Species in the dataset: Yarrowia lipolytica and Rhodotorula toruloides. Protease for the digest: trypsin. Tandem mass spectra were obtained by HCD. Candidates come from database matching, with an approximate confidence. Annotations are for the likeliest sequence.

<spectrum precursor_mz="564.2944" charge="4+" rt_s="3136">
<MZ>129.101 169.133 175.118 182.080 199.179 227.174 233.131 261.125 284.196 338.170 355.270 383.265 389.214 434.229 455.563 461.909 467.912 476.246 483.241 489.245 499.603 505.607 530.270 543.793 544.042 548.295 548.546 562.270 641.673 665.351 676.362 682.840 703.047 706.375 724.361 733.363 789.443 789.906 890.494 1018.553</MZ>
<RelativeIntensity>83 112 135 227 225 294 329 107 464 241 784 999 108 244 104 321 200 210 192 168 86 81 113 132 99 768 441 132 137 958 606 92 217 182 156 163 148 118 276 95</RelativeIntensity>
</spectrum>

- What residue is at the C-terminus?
  Arginine, written R.

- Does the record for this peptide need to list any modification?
  Yes, the following: oxidation on M1.

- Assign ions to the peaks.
  175.118 [y1], 389.214 [y3], 476.246 [y4], 676.362 [y6], 789.443 [y7], 890.494 [y8], 1018.553 [y9], 641.673 [y17 3+], 665.351 [y18 3+], 703.047 [y19 3+], 261.125 [b2], 562.270 [b10 2+], 682.840 [b12 2+], 455.563 [b12 3+], 733.363 [b13 2+], 489.245 [b13 3+], 789.906 [b14 2+], 724.361 [b13-H2O 2+], 233.131 [a2], 548.295 [p-CH4SO 4+], 199.179 [internal LI-CO], 227.174 [internal LI], 548.546 [p-CH4SO 4+ 13C]

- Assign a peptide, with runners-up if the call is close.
  M(ox)LAQSDRPAHIQTLISSVDR (confidence 0.99)